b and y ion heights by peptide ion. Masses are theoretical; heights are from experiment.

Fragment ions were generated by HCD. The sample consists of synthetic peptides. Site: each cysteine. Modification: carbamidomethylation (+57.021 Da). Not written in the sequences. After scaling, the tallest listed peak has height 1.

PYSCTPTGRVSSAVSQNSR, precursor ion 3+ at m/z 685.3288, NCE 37
- 175.119 | 0.17 (y1)
- 261.123 | 0.20 (b2)
- 348.155 | 0.06 (b3)
- 591.284 | 0.04 (y5)
- 723.376 | 0.43 (y14++)
- 773.900 | 0.15 (y15++)
- 853.916 | 0.29 (y16++)
- 897.432 | 1.00 (y17++)
- 935.454 | 0.12 (y9)
- 978.963 | 0.69 (y18++)
- 1034.522 | 0.06 (y10)

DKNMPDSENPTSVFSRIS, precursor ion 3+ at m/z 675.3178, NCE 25
- 106.050 | 0.10 (y1)
- 219.134 | 0.07 (y2)
- 244.129 | 0.10 (b2)
- 305.171 | 0.08 (y5++)
- 354.706 | 0.03 (y6++)
- 358.172 | 0.05 (b3)
- 375.235 | 0.07 (y3)
- 462.267 | 0.34 (y4)
- 489.213 | 0.38 (b4)
- 497.272 | 0.74 (y9++)
- 516.209 | 0.16 (b9++)
- 554.293 | 0.15 (y10++)
- 564.735 | 0.06 (b10++)
- 586.265 | 0.05 (b5)
- 609.336 | 1.00 (y5)
- 615.259 | 0.20 (b11++)
- 701.292 | 0.05 (b6)
- 708.404 | 0.33 (y6)
- 768.370 | 0.24 (y14++)
- 788.324 | 0.04 (b7)
- 795.436 | 0.92 (y7)
- 903.410 | 0.13 (b16++)
- 917.367 | 0.15 (b8)
- 993.536 | 0.19 (y9)
- 1031.410 | 0.33 (b9)

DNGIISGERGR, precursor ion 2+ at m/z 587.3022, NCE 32
- 175.119 | 0.03 (y1)
- 230.077 | 0.08 (b2)
- 232.140 | 0.03 (y2)
- 287.099 | 0.25 (b3)
- 287.656 | 0.01 (y5++)
- 331.172 | 0.03 (y6++)
- 387.714 | 0.05 (y7++)
- 388.242 | 0.05 (y3)
- 400.183 | 0.09 (b4)
- 444.257 | 0.02 (y8++)
- 472.767 | 0.07 (y9++)
- 513.267 | 0.01 (b5)
- 517.284 | 0.01 (y4)
- 529.789 | 1.00 (y10++)
- 574.306 | 0.03 (y5)
- 600.299 | 0.01 (b6)
- 661.338 | 0.08 (y6)
- 774.422 | 0.09 (y7)
- 786.363 | 0.01 (b8)
- 887.506 | 0.01 (y8)
- 942.464 | 0.01 (b9)
- 944.527 | 0.01 (y9)
- 999.485 | 0.01 (b10)

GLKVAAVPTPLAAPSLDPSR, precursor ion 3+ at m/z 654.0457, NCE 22
- 171.113 | 0.06 (b2)
- 175.119 | 0.03 (y1)
- 299.208 | 0.04 (b3)
- 359.204 | 0.09 (y3)
- 368.739 | 0.04 (b8++)
- 386.203 | 0.43 (y7++)
- 419.263 | 0.04 (b9++)
- 421.722 | 0.11 (y8++)
- 467.790 | 0.03 (b10++)
- 469.313 | 0.15 (b5)
- 474.231 | 0.04 (y4)
- 524.332 | 0.07 (b11++)
- 540.350 | 0.08 (b6)
- 559.850 | 0.23 (b12++)
- 562.309 | 0.50 (y11++)
- 587.315 | 0.15 (y5)
- 595.369 | 0.19 (b13++)
- 639.419 | 0.35 (b7)
- 661.359 | 0.12 (y13++)
- 674.347 | 0.03 (y6)
- 771.400 | 1.00 (y7)
- 837.519 | 0.19 (b9)
- 842.437 | 0.19 (y8)
- 913.474 | 0.17 (y9)
- 1026.558 | 0.03 (y10)
- 1123.611 | 0.09 (y11)
- 1189.730 | 0.10 (b13)

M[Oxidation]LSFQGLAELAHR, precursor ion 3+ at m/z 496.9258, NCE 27
- 175.119 | 0.13 (y1)
- 192.111 | 0.04 (y3++)
- 248.653 | 0.10 (y4++)
- 261.127 | 0.28 (b2)
- 312.178 | 0.18 (y2)
- 313.174 | 0.12 (y5++)
- 348.159 | 0.07 (b3)
- 348.693 | 0.30 (y6++)
- 383.215 | 0.51 (y3)
- 405.235 | 0.06 (y7++)
- 433.746 | 0.35 (y8++)
- 495.227 | 0.02 (b4)
- 496.299 | 0.55 (y4)
- 497.775 | 0.21 (y9++)
- 571.309 | 0.28 (y10++)
- 614.825 | 1.00 (y11++)
- 623.286 | 0.03 (b5)
- 625.342 | 0.55 (y5)
- 671.367 | 0.18 (y12++)
- 680.307 | 0.29 (b6)
- 696.379 | 0.87 (y6)
- 793.391 | 0.05 (b7)
- 809.463 | 0.09 (y7)
- 864.428 | 0.04 (b8)
- 866.484 | 0.37 (y8)
- 993.471 | 0.04 (b9)
- 994.543 | 0.07 (y9)

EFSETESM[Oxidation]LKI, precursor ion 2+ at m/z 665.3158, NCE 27
- 132.102 | 0.09 (y1)
- 260.197 | 0.33 (y2)
- 277.118 | 0.28 (b2)
- 364.150 | 0.06 (b3)
- 373.281 | 0.10 (y3)
- 483.744 | 0.04 (y8++)
- 520.316 | 0.08 (y4)
- 527.260 | 0.06 (y9++)
- 600.794 | 0.05 (y10++)
- 607.348 | 0.36 (y5)
- 723.283 | 0.04 (b6)
- 736.391 | 0.41 (y6)
- 837.439 | 0.81 (y7)
- 957.351 | 0.05 (b8)
- 966.481 | 0.28 (y8)
- 1053.513 | 1.00 (y9)
- 1070.435 | 0.05 (b9)

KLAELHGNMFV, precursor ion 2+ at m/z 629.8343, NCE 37
- 118.086 | 0.09 (y1)
- 242.186 | 0.09 (b2)
- 265.155 | 0.23 (y2)
- 346.708 | 0.09 (b6++)
- 375.219 | 0.23 (b7++)
- 432.240 | 1.00 (b8++)
- 442.266 | 0.16 (b4)
- 497.761 | 0.10 (b9++)
- 555.350 | 0.16 (b5)
- 692.409 | 0.10 (b6)
- 704.318 | 0.10 (y6)
- 749.430 | 0.05 (b7)
- 863.473 | 0.21 (b8)
- 994.514 | 0.15 (b9)
- 1017.482 | 0.05 (y9)

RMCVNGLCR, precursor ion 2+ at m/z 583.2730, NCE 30
- 175.119 | 1.00 (y1)
- 505.255 | 0.57 (y4)
- 547.248 | 0.12 (b4)
- 619.298 | 0.09 (y5)
- 661.291 | 0.07 (b5)
- 718.312 | 0.11 (b6)
- 831.396 | 0.53 (b7)
- 878.397 | 0.19 (y7)
- 991.427 | 0.33 (b8)
- 1009.438 | 0.59 (y8)

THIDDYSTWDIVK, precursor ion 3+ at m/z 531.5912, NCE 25
- 147.113 | 0.20 (y1)
- 234.116 | 0.01 (b4++)
- 239.114 | 0.21 (b2)
- 246.181 | 0.10 (y2)
- 291.630 | 0.03 (b5++)
- 330.689 | 0.07 (y5++)
- 352.198 | 0.11 (b3)
- 359.265 | 0.08 (y3)
- 373.161 | 0.03 (b6++)
- 381.213 | 0.23 (y6++)
- 416.677 | 0.09 (b7++)
- 424.729 | 0.06 (y7++)
- 467.225 | 0.07 (b4)
- 474.292 | 0.27 (y4)
- 582.252 | 1.00 (b5)
- 617.754 | 0.03 (b10++)
- 660.372 | 0.68 (y5)
- 745.315 | 0.52 (b6)
- 761.419 | 0.57 (y6)
- 832.347 | 0.13 (b7)
- 848.451 | 0.35 (y7)
- 933.395 | 0.05 (b8)
- 1234.501 | 0.04 (b10)
- 1347.585 | 0.01 (b11)